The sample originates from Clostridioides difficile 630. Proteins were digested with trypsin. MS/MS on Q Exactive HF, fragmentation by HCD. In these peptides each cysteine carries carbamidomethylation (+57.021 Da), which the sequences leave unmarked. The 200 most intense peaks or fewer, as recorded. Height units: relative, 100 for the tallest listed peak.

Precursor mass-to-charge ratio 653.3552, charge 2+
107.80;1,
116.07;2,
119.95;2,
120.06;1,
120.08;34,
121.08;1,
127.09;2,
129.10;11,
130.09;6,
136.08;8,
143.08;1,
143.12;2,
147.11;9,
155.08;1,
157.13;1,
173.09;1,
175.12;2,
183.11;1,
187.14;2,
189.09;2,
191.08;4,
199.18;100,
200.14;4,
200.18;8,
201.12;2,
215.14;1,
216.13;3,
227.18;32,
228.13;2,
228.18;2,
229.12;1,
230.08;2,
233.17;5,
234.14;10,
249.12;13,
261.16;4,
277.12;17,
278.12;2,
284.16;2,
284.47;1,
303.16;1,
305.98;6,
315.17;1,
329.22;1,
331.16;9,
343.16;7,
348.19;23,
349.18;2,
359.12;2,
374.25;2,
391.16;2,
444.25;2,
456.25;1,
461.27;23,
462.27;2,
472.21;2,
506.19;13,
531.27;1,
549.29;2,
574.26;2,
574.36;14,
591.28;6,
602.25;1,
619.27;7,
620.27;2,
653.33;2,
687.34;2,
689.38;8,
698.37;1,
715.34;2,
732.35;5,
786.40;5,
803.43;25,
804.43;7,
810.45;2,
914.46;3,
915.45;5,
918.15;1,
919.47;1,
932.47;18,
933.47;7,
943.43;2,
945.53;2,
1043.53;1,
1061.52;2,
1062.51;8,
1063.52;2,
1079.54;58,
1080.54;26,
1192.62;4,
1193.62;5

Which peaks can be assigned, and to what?
199.18: a2 | 1079.54: y9 | 120.08: immonium F | 227.18: b2 | 1080.54: y9 13C | 803.43: y7 | 348.19: y3 | 461.27: y4 | 932.47: y8 | 277.12: internal FE | 574.36: y5 | 506.19: internal FEND | 249.12: internal FE-CO | 129.10: y1-H2O | 234.14: y2 | 147.11: y1 | 331.16: y3-NH3 | 200.18: a2 13C | 1062.51: y9-NH3 | 689.38: y6 | 933.47: y8 13C | 343.16: internal NDI | 804.43: y7 13C | 130.09: y1-NH3 | 233.17: internal IF-CO | 1193.62: y10 13C | 786.40: y7-NH3 | 732.35: b6 | 915.45: y8-NH3 | 1192.62: y10 | 261.16: internal IF | 200.14: internal LN-CO | 914.46: y8-H2O | 216.13: y2-H2O | 359.12: internal END | 374.25: b3 | 391.16: internal FEN | 201.12: internal DI-CO | 1061.52: y9-H2O | 444.25: y4-NH3 | 462.27: y4 13C | 228.13: internal LN | 1063.52: y9-NH3 13C | 228.18: b2 13C | 472.21: internal ENDI | 278.12: internal FE 13C | 230.08: internal ND | 715.34: b6-NH3 | 315.17: internal LNS | 229.12: internal DI | 121.08: immonium F 13C | 531.27: y9-H2O 2+

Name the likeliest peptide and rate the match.
IIFENDILNSK
Probability: 99%

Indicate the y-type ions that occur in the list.
y1, y2, y3, y4, y5, y6, y7, y8, y9 and y10.